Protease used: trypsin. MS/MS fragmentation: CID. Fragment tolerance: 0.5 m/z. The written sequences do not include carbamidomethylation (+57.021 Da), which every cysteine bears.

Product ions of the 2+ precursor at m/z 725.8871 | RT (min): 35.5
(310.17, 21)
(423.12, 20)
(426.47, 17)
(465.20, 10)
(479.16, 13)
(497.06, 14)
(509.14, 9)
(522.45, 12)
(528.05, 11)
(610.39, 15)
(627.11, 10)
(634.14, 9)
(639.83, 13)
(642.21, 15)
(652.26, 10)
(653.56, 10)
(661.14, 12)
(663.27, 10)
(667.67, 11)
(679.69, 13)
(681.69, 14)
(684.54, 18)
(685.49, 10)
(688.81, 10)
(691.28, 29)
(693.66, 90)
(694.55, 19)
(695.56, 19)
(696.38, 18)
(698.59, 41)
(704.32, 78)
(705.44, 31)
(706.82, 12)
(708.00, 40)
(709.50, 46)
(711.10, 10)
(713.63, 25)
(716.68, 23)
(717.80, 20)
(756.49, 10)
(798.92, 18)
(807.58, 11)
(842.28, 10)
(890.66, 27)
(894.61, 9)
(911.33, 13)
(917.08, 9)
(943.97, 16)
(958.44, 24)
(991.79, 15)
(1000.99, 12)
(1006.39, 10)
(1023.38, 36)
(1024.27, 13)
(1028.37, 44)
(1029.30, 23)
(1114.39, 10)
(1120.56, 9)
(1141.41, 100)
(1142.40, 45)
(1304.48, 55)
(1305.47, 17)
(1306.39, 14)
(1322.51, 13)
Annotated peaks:
| m/z | ion |
|---|---|
| 310.17 | y2 |
| 423.12 | y3 |
| 522.45 | y4 |
| 528.05 | b4 |
| 642.21 | b5 |
| 842.28 | b7 |
| 1028.37 | b9 |
| 1141.41 | b10 |
| 1304.48 | b11 |
| 911.33 | b8-H2O |
| 716.68 | p-H2O^2 |
| 1029.30 | b9 M+1 |
| 1142.40 | b10 M+1 |
| 1305.47 | b11 M+1 |
Top candidate: RNQENISSVLYK (99%)
Elemental formula: C62H103N19O21
Theoretical neutral mass: 1449.7576 Da
Precursor mass error: +1.4 ppm
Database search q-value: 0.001
Precursor neutral mass: 1449.760 Da
Residues the ladder does not order: R1-E4, I6-S7